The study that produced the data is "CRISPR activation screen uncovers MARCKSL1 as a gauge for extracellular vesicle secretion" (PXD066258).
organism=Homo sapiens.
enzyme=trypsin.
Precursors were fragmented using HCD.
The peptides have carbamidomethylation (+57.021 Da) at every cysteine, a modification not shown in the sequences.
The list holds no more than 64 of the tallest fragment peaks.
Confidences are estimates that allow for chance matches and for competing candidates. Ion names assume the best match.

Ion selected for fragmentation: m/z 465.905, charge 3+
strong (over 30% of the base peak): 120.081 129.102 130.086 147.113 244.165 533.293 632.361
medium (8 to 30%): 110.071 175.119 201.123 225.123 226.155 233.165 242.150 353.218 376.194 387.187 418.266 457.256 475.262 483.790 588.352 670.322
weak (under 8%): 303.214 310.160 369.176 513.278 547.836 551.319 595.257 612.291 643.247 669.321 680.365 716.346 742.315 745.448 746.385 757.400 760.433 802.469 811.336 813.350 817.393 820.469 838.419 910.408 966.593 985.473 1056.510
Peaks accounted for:
147.113	y1
551.319	y5
680.365	y6
387.187	b3
716.346	b6
129.102	y1-H2O
130.086	y1-NH3
201.123	y2-NH3
369.176	b3-H2O
Candidates:
1) KEELSEEGYLAK | 90%
Modified residues: none
Chemical formula: C61H98N14O23
Monoisotopic mass: 1394.6929 Da
Bond coverage: 4 of 11
Protein's organism: Homo sapiens
Precursor neutral mass: 1394.693 Da
Order not fixed by the main ion series: K1-E3, L4-E6, G8-A11